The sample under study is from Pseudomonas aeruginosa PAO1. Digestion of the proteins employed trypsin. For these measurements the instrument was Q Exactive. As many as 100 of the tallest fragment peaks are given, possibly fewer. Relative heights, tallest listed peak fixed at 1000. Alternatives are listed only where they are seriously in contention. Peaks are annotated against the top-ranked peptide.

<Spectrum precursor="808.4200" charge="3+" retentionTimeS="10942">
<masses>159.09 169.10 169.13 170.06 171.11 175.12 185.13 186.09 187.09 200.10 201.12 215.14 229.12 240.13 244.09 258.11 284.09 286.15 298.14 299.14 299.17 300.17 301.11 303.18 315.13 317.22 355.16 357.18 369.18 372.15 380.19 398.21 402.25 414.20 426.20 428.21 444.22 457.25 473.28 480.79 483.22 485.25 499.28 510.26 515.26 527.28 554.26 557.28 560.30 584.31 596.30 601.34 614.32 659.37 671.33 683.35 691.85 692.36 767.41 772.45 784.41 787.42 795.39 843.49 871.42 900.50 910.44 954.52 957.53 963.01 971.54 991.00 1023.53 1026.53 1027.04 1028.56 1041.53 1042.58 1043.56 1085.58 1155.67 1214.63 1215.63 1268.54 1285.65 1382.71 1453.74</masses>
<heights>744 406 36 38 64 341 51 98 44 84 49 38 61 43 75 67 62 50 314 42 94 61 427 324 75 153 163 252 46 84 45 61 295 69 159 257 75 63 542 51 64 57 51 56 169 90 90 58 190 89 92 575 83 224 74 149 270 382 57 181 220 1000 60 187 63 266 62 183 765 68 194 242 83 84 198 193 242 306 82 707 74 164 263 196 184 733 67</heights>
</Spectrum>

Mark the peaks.
159.09 Imm-W, 169.10 int AP, 171.11 int AV, 175.12 y1, 186.09 int GAG, 200.10 int QA, 201.12 a2, 229.12 b2, 240.13 int APA, 244.09 int DQ, 258.11 int AEG, 286.15 y2-NH3, 298.14 int PAE, 299.17 int QAV, 300.17 int IW, 303.18 y2, 315.13 int DQA, 355.16 int PAEG, 357.18 b3, 369.18 int APAE, 402.25 y3, 414.20 int DQAV, 426.20 int PAEGA, 428.21 b4, 444.22 int SGIW, 473.28 y4, 483.22 int PAEGAG, 485.25 int GLWQ, 510.26 b5-NH3, 527.28 b5, 584.31 y5-NH3, 596.30 b6-H2O, 601.34 y5, 614.32 b6, 671.33 b7, 683.35 y13-NH3^2, 691.85 y13^2, 784.41 b8, 787.42 y6, 900.50 y7, 957.53 y8, 1023.53 b10-H2O, 1028.56 y9, 1041.53 b10, 1085.58 y10, 1214.63 y11, 1285.65 y12, 1382.71 y13, 1453.74 y14

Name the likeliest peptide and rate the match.
LDQAVSGIWAPAEGAGLWQAVQR [confident, 99%]